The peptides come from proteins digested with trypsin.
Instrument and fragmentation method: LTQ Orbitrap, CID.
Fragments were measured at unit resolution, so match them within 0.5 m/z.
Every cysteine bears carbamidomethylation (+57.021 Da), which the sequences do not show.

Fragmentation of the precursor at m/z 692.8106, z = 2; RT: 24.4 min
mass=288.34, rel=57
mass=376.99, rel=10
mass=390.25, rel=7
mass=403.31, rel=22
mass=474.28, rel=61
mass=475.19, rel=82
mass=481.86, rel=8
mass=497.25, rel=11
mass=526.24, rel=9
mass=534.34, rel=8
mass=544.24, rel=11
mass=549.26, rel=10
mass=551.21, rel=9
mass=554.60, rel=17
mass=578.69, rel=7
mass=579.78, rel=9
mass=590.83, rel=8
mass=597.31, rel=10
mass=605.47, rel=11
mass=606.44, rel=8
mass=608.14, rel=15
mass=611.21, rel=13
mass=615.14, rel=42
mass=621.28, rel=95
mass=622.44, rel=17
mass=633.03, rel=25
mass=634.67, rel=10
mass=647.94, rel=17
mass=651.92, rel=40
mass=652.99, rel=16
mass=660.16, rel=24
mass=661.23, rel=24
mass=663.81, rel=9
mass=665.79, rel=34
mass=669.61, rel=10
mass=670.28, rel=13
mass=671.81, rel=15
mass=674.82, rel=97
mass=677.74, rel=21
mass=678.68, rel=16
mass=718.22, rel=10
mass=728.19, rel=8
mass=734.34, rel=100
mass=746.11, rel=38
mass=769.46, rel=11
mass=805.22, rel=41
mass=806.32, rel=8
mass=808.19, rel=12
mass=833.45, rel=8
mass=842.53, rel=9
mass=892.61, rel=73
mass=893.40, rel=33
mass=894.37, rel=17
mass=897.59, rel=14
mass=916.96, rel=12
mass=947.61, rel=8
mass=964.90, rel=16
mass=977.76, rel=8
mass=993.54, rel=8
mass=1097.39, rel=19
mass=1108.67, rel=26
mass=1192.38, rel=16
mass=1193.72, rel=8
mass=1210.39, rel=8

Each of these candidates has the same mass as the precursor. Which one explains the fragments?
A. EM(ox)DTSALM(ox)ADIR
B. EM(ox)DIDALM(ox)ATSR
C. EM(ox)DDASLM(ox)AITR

A, which is EM(ox)DTSALM(ox)ADIR. Totals of matched b and y ions: 14 for A, 5 for B and 5 for C.

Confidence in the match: secure
Explained peaks:
ion	m/z
y2	288.34
y3	403.31
y4	474.28
y5	621.28
y6	734.34
y7	805.22
y8	892.61
y9	993.54
y9²⁺	497.25
y10	1108.67
b10	1097.39
b11	1210.39
b4-H2O	475.19
b11-H2O	1192.38
y5 M+1	622.44
y7 M+1	806.32